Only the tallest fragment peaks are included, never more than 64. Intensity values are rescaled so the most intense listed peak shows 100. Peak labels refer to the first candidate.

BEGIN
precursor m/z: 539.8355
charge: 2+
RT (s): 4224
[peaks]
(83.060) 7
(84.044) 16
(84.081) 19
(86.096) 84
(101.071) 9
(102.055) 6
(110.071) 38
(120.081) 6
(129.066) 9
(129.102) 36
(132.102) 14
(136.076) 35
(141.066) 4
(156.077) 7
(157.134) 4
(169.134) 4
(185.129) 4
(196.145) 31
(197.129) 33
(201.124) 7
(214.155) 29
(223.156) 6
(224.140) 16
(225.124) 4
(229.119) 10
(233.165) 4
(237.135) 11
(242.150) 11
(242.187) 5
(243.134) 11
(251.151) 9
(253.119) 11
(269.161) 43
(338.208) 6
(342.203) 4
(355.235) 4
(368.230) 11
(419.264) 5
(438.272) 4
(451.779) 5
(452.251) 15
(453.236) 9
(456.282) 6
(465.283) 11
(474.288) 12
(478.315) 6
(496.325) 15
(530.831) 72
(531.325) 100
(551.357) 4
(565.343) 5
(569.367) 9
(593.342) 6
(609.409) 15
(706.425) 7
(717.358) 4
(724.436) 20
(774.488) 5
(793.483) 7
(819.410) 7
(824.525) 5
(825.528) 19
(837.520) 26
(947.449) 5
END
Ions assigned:
| m/z | ion |
|---|---|
| 132.102 | y1 |
| 269.161 | y2 |
| 368.230 | y3 |
| 496.325 | y4 |
| 609.409 | y5 |
| 724.436 | y6 |
| 837.520 | y7 |
| 419.264 | y7++ |
| 242.150 | b2 |
| 355.235 | b3 |
| 474.288 | b8++ |
| 251.151 | y2-H2O |
| 478.315 | y4-H2O |
| 706.425 | y6-H2O |
| 224.140 | b2-H2O |
| 225.124 | b2-NH3 |
| 338.208 | b3-NH3 |
| 452.251 | b4-H2O |
| 453.236 | b4-NH3 |
| 793.483 | b7-NH3 |
| 465.283 | b8-H2O++ |
| 101.071 | a1 |
| 214.155 | a2 |
| 530.831 | p-H2O++ |
| 531.325 | p-NH3++ |
| 201.124 | int(LD-CO) |
| 229.119 | int(LD) |
| 237.135 | int(VH) |
| 242.187 | int(IK) |
| 342.203 | int(LLD) |
| 456.282 | int(DIKV) |
| 84.044 | Imm-Q-NH3 |
| 84.081 | Imm-K-NH3 |
| 86.096 | Imm-L/I |
| 110.071 | Imm-H |
Leading candidate: QLLDIKVHL (confidence 99%)
Calculated monoisotopic mass: 1077.6546 Da | Precursor error: +1.7 ppm | Matched intensity: 69% | Backbone bonds with an ion: 7 of 8 | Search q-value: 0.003

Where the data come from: Source species: Homo sapiens. Recorded for this sample: run type: fraction series; strain: SK-N-MC expressing HLA-A*02:01; material: cells; health: Ewing sarcoma; treatment: interferon gamma; dose: 100 IU/mL; time: 24 h; extract: HLA class I peptides (bb7.2 immunoprecipitation); fraction: 8. The samples were not digested with a protease. Fragmentation: HCD; instrument: Orbitrap Fusion.